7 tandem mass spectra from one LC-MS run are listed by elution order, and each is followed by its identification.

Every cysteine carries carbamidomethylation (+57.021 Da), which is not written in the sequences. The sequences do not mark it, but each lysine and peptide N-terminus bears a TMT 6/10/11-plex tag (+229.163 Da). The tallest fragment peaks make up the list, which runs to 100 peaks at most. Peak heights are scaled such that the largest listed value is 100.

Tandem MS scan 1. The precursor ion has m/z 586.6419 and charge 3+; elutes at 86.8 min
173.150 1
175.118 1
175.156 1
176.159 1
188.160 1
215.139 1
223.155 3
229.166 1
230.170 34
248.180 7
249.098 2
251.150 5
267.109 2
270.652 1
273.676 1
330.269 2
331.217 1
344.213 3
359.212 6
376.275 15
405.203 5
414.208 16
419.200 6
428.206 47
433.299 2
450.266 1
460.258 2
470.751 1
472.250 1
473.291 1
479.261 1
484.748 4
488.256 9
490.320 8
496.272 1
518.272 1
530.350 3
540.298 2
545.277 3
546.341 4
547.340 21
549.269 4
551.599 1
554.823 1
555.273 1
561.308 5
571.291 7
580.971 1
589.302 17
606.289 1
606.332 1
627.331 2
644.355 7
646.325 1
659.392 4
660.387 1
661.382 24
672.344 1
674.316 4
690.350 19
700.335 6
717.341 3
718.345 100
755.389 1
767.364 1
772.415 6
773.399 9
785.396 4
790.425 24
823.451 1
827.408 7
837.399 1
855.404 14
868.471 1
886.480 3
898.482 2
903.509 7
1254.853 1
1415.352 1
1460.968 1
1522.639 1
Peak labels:
- b4, 718.345
- b5 2+, 428.206
- whole tag, 230.170
- y5, 790.425
- y4, 661.382
- y3, 547.340
- a4, 690.350
- b3, 589.302
- y1, 376.275
- b5, 855.404
- y5-NH3, 773.399
- b2, 488.256
- y2, 490.320
- a5, 827.408
- y4-NH3, 644.355
- b3-H2O, 571.291
- y6, 903.509
- y5-H2O, 772.415
- b4-H2O, 700.335
- b5-H2O 2+, 419.200
- b1, 359.212
- a3, 561.308
- internal HL, 251.150
- b6 2+, 484.748
- b7 2+, 549.269
- internal HL-CO, 223.155
- y6-NH3, 886.480
- a2, 460.258
- internal EH, 267.109
- internal EH-H2O, 249.098
- a1, 331.217
- b8 2+, 606.289
- y2-NH3, 473.291
- b5-H2O, 837.399
Assignment: EETEHLENGNK
Chance of being right: 99%
Modified residues: only the fixed ones; Elemental formula: C68[13C]8H122N18[15N]2O27; Mass error: +2.3 ppm; Explained intensity: 81%; Backbone bonds with an ion: 10 of 10; Observed mass: 1756.904 Da

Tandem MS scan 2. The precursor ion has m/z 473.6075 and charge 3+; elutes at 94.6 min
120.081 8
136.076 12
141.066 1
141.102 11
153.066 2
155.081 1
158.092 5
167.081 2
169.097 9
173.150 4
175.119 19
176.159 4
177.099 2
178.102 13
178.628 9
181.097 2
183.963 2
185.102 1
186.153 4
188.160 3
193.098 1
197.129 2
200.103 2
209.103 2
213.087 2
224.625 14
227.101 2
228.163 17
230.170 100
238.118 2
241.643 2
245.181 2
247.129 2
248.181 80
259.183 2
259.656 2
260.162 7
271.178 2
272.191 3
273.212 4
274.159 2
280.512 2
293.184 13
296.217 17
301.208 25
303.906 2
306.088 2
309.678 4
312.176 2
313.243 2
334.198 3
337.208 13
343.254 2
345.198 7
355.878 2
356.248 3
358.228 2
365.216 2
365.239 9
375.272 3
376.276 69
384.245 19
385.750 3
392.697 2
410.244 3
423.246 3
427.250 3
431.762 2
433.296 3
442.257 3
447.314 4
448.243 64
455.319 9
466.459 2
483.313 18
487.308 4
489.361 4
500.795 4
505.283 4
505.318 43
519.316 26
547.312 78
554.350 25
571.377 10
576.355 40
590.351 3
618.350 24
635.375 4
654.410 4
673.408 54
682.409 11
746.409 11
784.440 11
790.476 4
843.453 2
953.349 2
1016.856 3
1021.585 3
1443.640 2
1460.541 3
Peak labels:
- whole tag, 230.170
- b3, 547.312
- y1, 376.276
- b2, 448.243
- y4, 673.408
- y2, 505.318
- y3, 576.355
- a3, 519.316
- b1, 301.208
- b4-CH4SO, 554.350
- b4, 618.350
- b2-CH4SO, 384.245
- b3-CH4SO, 483.313
- y4 2+, 337.208
- y5-NH3, 784.440
- internal PA-CO, 141.102
- b5, 746.409
- b5-CH4SO, 682.409
- internal PA, 169.097
- y2-H2O, 487.308
- a1, 273.212
- a4, 590.351
- b6, 843.453
- internal AQ, 200.103
Assignment: AM[Oxidation]VAQPAEK
Chance of being right: 99%
Modified residues: oxidation on M2; Elemental formula: C56[13C]8H109N13[15N]2O18S; Mass error: +0.1 ppm; Explained intensity: 63%; Backbone bonds with an ion: 8 of 8; Observed mass: 1417.801 Da

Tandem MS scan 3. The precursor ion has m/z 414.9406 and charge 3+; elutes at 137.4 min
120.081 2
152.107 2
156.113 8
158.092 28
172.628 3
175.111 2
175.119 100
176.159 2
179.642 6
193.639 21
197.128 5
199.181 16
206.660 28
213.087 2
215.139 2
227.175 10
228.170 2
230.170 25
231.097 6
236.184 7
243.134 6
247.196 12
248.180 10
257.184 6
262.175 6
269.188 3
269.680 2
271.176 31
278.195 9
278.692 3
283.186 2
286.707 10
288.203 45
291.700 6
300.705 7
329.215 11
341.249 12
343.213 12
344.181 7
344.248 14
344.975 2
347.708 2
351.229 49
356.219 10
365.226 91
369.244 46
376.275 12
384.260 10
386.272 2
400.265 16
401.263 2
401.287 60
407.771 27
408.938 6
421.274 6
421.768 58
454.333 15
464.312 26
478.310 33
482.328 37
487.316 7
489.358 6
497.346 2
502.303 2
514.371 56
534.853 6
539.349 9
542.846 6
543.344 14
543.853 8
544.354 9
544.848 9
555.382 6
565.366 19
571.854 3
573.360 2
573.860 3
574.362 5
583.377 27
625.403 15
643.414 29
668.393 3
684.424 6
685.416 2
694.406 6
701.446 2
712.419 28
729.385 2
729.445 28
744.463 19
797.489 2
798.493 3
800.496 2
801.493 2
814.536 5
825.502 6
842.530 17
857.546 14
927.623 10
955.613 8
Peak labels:
- y1, 175.119
- b4 2+, 365.226
- y3, 401.287
- b5 2+, 421.768
- y4, 514.371
- y2, 288.203
- b2-NH3, 482.328
- b6 2+, 478.310
- y2-NH3, 271.176
- y5, 643.414
- y1-NH3, 158.092
- b4, 729.445
- b4-NH3, 712.419
- b3-NH3, 583.377
- whole tag, 230.170
- b1 2+, 193.639
- y6, 744.463
- b5, 842.530
- internal LL-CO, 199.181
- y5-H2O, 625.403
- y7, 857.546
- internal LL, 227.175
- a6, 927.623
- y3-NH3, 384.260
- b4-H2O 2+, 356.219
- b6, 955.613
- b3 2+, 300.705
- internal LTE, 344.181
- b3-H2O 2+, 291.700
- b5-NH3, 825.502
- b7 2+, 534.853
- internal EL, 243.134
- internal TE, 231.097
- parent-H2O 3+, 408.938
- internal LT-H2O, 197.128
- a5, 814.536
- y4-NH3, 497.346
- internal LT, 215.139
- b1, 386.272
- internal TE-H2O, 213.087
- a4, 701.446
Assignment: RLTELLLR
Chance of being right: 99%
Modified residues: only the fixed ones; Elemental formula: C53[13C]4H104N15[15N]O14; Mass error: -1.8 ppm; Explained intensity: 63%; Backbone bonds with an ion: 7 of 7; Observed mass: 1241.800 Da

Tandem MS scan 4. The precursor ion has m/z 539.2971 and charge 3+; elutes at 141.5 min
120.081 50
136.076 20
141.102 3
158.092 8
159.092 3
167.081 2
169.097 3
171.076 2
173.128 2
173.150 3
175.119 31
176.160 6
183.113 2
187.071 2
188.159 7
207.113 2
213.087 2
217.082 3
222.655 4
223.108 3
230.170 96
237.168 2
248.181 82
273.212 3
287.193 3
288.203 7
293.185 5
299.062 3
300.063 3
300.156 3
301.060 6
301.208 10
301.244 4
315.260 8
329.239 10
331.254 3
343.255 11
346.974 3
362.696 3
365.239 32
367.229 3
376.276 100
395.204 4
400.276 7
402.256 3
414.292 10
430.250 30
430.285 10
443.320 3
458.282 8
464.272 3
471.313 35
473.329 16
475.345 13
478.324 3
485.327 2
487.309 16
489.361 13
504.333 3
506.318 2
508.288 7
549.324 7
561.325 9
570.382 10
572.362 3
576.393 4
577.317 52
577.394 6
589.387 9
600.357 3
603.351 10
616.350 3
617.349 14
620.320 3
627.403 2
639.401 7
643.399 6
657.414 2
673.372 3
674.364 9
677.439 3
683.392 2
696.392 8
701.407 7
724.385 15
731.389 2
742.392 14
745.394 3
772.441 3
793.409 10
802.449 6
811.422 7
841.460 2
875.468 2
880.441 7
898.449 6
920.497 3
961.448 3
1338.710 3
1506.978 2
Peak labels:
- y1, 376.276
- whole tag, 230.170
- b3, 577.317
- immonium F, 120.081
- b2, 430.250
- b4, 724.385
- y2, 475.345
- b1, 301.208
- b5-H2O, 793.409
- y3, 589.387
- a4, 696.392
- b6-H2O, 880.441
- y4-NH3, 701.407
- b5, 811.422
- a3, 549.324
- b6, 898.449
- a2, 402.256
- y3-NH3, 572.362
- a1, 273.212
- y6-NH3, 875.468
Assignment: AEFFSSENVK
Chance of being right: 99%
Modified residues: only the fixed ones; Elemental formula: C68[13C]8H116N14[15N]2O22; Mass error: +2.2 ppm; Explained intensity: 43%; Backbone bonds with an ion: 9 of 9; Observed mass: 1614.869 Da

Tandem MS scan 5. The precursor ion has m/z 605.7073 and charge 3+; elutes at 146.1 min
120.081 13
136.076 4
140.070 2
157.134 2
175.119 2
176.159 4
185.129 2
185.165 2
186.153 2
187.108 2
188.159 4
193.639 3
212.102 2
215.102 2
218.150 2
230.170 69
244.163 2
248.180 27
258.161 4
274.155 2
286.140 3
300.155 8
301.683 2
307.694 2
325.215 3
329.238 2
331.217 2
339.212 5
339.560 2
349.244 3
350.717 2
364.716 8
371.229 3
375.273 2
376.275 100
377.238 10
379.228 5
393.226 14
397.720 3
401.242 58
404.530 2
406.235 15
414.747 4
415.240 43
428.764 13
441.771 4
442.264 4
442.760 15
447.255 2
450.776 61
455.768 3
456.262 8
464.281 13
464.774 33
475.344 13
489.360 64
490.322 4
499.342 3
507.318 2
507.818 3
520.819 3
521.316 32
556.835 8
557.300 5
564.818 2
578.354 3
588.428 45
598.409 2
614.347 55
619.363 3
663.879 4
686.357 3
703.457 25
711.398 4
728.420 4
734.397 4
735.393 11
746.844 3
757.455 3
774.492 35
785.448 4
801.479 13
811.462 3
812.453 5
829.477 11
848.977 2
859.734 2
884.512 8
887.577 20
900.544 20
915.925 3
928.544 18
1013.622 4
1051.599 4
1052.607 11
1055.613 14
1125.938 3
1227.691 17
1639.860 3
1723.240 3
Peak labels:
- y1, 376.275
- whole tag, 230.170
- y2, 489.360
- b9 2+, 614.347
- y3, 588.428
- b5 2+, 415.240
- y5, 774.492
- b6 2+, 464.774
- b7 2+, 521.316
- y4, 703.457
- a6, 900.544
- y6, 887.577
- b6, 928.544
- b9, 1227.691
- b5-H2O 2+, 406.235
- a5, 801.479
- b5, 829.477
- b6-NH3 2+, 456.262
- internal LAD, 300.155
- b4 2+, 364.716
- b8 2+, 556.835
- b5-NH3, 812.453
- b4-NH3, 711.398
- b2 2+, 258.161
- b10 2+, 663.879
- b4, 728.420
- b6-H2O 2+, 455.768
- b5-H2O, 811.462
- internal ADV, 286.140
- b1 2+, 193.639
- b3 2+, 307.694
- internal LA-CO, 157.134
- internal DV, 215.102
- internal LA, 185.129
- internal DV-CO, 187.108
Assignment: REVNTVLADVIK
Chance of being right: 99%
Modified residues: only the fixed ones; Elemental formula: C75[13C]8H145N19[15N]2O23; Mass error: -1.7 ppm; Explained intensity: 62%; Backbone bonds with an ion: 11 of 11; Observed mass: 1814.100 Da

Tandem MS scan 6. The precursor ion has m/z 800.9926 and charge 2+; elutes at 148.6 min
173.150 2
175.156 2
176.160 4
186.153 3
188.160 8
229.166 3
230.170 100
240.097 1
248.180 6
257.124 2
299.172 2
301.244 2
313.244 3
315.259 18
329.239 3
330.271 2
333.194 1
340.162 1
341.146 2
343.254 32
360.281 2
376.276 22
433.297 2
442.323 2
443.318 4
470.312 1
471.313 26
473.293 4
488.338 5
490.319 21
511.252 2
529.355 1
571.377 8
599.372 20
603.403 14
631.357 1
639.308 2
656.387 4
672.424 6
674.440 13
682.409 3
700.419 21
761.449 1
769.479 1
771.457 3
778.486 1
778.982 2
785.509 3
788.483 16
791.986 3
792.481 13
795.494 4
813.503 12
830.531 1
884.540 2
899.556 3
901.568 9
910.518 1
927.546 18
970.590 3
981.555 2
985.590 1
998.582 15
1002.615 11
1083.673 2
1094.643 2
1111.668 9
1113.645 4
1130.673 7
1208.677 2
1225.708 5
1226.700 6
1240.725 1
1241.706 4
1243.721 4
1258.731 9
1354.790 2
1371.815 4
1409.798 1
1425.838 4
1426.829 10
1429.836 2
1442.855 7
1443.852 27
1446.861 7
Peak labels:
- whole tag, 230.170
- b1, 343.254
- b2, 471.313
- y1, 376.276
- y2, 490.319
- b4, 700.419
- b3, 599.372
- a1, 315.259
- b6, 927.546
- y5, 788.483
- b7, 998.582
- y3, 603.403
- parent-NH3 2+, 792.481
- y4, 674.440
- b5, 813.503
- y7, 1002.615
- b8, 1111.668
- y6, 901.568
- y9, 1258.731
- a3, 571.377
- y8, 1130.673
- a4, 672.424
- b9, 1225.708
- a2, 443.318
- y9-NH3, 1241.706
- y8-NH3, 1113.645
- y2-NH3, 473.293
- b5-H2O, 795.494
- y5-NH3, 771.457
- a5, 785.509
- parent-H2O 2+, 791.986
- b4-H2O, 682.409
- a7, 970.590
- a6, 899.556
- internal QQ, 257.124
- internal LNA, 299.172
- b9-NH3, 1208.677
- a8, 1083.673
- b7-NH3, 981.555
- y6-NH3, 884.540
- b8-NH3, 1094.643
- y9-H2O, 1240.725
- b6-NH3, 910.518
- y7-NH3, 985.590
Assignment: LQQTLNALNK
Chance of being right: 99%
Modified residues: only the fixed ones; Elemental formula: C65[13C]8H127N17[15N]2O20; Mass error: -0.5 ppm; Explained intensity: 76%; Backbone bonds with an ion: 9 of 9; Observed mass: 1599.971 Da

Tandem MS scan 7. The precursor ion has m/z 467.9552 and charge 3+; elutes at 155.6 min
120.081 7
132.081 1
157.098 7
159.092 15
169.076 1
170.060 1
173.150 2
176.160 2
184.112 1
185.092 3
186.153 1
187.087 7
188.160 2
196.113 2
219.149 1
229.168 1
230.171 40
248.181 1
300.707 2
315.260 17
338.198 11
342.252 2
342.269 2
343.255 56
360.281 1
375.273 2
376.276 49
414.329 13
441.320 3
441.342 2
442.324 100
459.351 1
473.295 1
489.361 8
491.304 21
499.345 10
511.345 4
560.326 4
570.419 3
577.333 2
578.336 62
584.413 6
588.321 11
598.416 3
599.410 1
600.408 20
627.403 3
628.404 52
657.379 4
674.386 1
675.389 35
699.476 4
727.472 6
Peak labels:
- b2, 442.324
- y3, 578.336
- b1, 343.255
- b3, 628.404
- y1, 376.276
- whole tag, 230.171
- y4, 675.389
- y2, 491.304
- a3, 600.408
- a1, 315.260
- immonium W, 159.092
- a2, 414.329
- y4 2+, 338.198
- internal PS-CO, 157.098
- b4, 727.472
- y4-H2O, 657.379
- y3-H2O, 560.326
- a4, 699.476
- internal PS, 185.092
- y2-H2O, 473.295
Assignment: LVWVPSDK
Chance of being right: 99%
Modified residues: only the fixed ones; Elemental formula: C61[13C]8H110N12[15N]2O16; Mass error: +0.3 ppm; Explained intensity: 85%; Backbone bonds with an ion: 7 of 7; Observed mass: 1400.844 Da

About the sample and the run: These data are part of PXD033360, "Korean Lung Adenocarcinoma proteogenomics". organism=Homo sapiens. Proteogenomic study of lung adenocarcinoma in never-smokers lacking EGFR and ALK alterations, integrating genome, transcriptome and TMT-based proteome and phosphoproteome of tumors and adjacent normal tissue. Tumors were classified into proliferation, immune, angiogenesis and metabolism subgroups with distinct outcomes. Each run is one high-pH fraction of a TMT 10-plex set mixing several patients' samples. Experimental condition: material: lung tissue; clinical group: never-smoker lung adenocarcinoma without EGFR or ALK alteration; extract: tryptic peptides, high-pH reversed-phase fraction, global proteome; fraction: 23. Cleaved with trypsin. Fragmentation: HCD; instrument: Q Exactive.